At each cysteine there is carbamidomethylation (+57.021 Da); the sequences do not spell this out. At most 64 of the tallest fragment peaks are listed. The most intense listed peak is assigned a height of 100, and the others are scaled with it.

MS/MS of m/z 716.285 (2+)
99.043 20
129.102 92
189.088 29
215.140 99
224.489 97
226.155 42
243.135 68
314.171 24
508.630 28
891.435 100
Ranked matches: {"IEDSDM(+15.99)STEM(+15.99)NK": 0.60}
Interpreted peaks: 243.135: b2, 129.102: y1-18, 215.140: a2

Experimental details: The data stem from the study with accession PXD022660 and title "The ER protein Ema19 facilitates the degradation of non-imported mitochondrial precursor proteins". Organisms in this study: Chlamydomonas reinhardtii and Saccharomyces cerevisiae. Conditions of this sample: material: cell lysate; medium: full medium with 2% glucose; extract: GFP-Trap co-immunoprecipitation, on-bead tryptic digest. The digesting enzyme was trypsin. For these measurements the instrument was Q Exactive HF. Processing: isotope clusters collapsed and converted to charge 1; other peaks left as measured.